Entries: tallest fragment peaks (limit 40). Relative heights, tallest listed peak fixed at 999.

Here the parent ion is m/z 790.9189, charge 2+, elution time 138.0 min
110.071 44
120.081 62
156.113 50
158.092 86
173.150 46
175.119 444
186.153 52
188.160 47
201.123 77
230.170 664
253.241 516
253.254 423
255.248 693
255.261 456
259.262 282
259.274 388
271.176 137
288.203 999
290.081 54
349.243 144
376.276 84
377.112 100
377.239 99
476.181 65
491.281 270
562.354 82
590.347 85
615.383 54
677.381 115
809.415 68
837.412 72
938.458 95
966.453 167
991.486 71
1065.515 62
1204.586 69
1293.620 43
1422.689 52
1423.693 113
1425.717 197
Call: [+229.1629]-FNVSC[+57.0215]EVIDLR
Posterior probability: 99%
Alternative assignments: -
Mods: a TMT 6/10/11-plex tag on the N-terminus and carbamidomethylation on C5 | Chemical formula: C66[13C]4H114N17[15N]O21S | Theoretical neutral mass: 1579.8231 Da | Precursor error: +0.1 ppm | Bonds covered: 9 of 10 | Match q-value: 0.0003 | Source protein: 2-oxoisovalerate dehydrogenase E1 component beta subunit (MGAL_10B068134, A0A8B6CTD7) | Position in protein: 806-816 | Species: Mytilus galloprovincialis
Peak labels:
175.119 → y1
288.203 → y2
615.383 → y5
991.486 → y8
1204.586 → y10
377.239 → b1
491.281 → b2
590.347 → b3
677.381 → b4
837.412 → b5
966.453 → b6
1065.515 → b7
1293.620 → b9
158.092 → y1-NH3
271.176 → y2-NH3
349.243 → a1
562.354 → a3
809.415 → a5
938.458 → a6
290.081 → C[+57.0215]E internal
377.112 → SC[+57.0215]E internal
476.181 → VSC[+57.0215]E internal
120.081 → immonium F
230.170 → intact tag

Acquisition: Sample: Mytilus galloprovincialis. Experimental condition: material: oocytes; multiplexed conditions: seawater control, DMSO 1.5 M, ethylene glycol 1.5 M, each cryoprotectant with flash freezing or monitored slow freezing; fraction: 4. Digestion of the proteins employed trypsin. Acquisition was done on LTQ Orbitrap Elite.